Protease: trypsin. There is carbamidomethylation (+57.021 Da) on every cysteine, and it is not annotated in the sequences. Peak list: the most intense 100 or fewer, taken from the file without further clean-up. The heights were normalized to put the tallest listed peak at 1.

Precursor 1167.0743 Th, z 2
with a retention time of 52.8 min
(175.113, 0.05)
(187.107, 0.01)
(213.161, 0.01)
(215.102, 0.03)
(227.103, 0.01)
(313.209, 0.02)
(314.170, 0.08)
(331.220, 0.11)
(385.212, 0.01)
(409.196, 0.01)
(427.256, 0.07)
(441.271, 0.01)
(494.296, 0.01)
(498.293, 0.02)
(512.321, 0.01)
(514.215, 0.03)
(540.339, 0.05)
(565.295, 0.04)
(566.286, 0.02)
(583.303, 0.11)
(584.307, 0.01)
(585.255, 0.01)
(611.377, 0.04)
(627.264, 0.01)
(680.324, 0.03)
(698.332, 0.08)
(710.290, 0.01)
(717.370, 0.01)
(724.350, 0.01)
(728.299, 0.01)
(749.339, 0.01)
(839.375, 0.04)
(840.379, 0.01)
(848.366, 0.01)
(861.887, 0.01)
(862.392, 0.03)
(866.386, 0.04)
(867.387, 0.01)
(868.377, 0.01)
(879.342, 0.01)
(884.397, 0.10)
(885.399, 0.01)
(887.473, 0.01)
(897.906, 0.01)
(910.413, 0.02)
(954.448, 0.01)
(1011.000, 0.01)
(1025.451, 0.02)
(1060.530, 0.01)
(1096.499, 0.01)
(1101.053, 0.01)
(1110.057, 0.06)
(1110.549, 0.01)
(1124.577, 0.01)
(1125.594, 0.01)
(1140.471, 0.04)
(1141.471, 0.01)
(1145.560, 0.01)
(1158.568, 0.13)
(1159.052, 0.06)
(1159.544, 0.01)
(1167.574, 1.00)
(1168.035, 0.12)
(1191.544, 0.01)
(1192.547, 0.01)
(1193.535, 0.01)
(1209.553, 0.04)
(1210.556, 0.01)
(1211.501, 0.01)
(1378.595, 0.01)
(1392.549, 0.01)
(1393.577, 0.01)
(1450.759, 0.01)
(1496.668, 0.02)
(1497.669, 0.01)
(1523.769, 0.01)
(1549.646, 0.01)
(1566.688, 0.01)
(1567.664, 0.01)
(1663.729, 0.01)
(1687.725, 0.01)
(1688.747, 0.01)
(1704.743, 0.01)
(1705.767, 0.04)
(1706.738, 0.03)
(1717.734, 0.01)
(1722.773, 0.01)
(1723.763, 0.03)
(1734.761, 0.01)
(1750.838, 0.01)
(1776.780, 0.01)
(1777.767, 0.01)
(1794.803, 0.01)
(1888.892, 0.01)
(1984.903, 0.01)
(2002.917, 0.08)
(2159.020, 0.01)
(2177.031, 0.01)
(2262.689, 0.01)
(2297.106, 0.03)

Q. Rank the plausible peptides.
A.
  DVVILAPETGEPLDADDHDRR (confidence 0.99)

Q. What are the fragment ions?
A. 187.11 (a2), 213.16 (VI internal), 215.10 (b2), 227.10 (PE internal), 313.21 (y2-H2O), 314.17 (b3), 331.22 (y2), 409.20 (HDR internal), 427.26 (b4), 514.22 (PETGE internal), 540.34 (b5), 565.30 (y4-H2O), 566.29 (y4-NH3), 583.30 (y4), 584.31 (y4 iso1), 611.38 (b6), 627.26 (PLDADD internal), 680.32 (y5-H2O), 698.33 (y5), 861.89 (y15 2+), 866.39 (y7-H2O), 867.39 (y7-H2O iso1), 884.40 (y7), 885.40 (y7 iso1), 1101.05 (y20-NH3 2+), 1124.58 (b11), 1158.57 (precursor-NH3 2+), 1191.54 (y10-H2O), 1192.55 (y10-NH3), 1209.55 (y10), 1210.56 (y10 iso1), 1378.60 (y12-NH3), 1496.67 (y13), 1497.67 (y13 iso1), 1704.74 (y15-H2O), 1722.77 (y15), 1750.84 (b17), 1776.78 (y16-NH3), 1888.89 (y17-H2O), 1984.90 (b19-H2O), 2002.92 (b19), 2159.02 (b20)

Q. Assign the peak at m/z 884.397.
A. m/z 884.397 is due to y7, that is, the last 7 residues (ADDHDRR), charge 1+.

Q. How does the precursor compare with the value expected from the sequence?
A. Referenced to the computed m/z of 1167.0720, the error is +1.9 ppm.

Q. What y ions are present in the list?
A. y2, y4, y5, y7, y10, y13 and y15.

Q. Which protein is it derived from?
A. Xylosidase/arabinosidase (SMACR_06817, A0A8S8ZLJ4), residues 206 to 226.